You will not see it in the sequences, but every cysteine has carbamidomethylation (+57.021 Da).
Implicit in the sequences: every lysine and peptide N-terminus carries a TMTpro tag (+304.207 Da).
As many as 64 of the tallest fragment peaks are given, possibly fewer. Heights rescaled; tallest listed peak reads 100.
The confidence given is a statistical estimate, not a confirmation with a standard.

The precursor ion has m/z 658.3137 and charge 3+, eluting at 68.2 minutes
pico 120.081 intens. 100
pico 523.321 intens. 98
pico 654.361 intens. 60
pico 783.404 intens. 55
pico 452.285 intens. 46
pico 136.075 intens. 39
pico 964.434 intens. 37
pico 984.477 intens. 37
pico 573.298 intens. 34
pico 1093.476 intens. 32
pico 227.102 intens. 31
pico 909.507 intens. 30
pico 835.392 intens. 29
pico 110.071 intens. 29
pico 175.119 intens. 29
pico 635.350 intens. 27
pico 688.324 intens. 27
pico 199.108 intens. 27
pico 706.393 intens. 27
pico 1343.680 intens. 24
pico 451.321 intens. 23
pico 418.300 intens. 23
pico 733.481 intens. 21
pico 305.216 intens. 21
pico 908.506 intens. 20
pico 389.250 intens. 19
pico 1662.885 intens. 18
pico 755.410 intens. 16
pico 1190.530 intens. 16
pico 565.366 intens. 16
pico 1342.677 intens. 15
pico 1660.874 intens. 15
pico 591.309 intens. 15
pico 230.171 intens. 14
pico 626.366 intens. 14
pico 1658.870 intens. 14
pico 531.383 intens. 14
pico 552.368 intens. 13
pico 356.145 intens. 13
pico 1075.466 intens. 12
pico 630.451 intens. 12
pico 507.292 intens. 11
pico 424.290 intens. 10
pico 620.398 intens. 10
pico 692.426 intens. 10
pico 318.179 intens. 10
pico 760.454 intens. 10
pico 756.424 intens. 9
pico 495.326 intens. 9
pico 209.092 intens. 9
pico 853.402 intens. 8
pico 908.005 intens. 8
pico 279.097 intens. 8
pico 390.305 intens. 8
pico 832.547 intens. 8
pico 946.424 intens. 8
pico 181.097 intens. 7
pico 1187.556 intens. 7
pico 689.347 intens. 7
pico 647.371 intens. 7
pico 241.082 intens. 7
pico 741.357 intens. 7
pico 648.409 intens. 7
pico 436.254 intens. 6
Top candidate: no reliable match
Measured neutral mass: 1971.919 Da

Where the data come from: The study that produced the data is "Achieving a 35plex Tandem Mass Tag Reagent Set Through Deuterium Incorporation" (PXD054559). Sample organism: Homo sapiens. Experimental condition: material: cells. The peptides result from digestion with trypsin. Fragmented by HCD.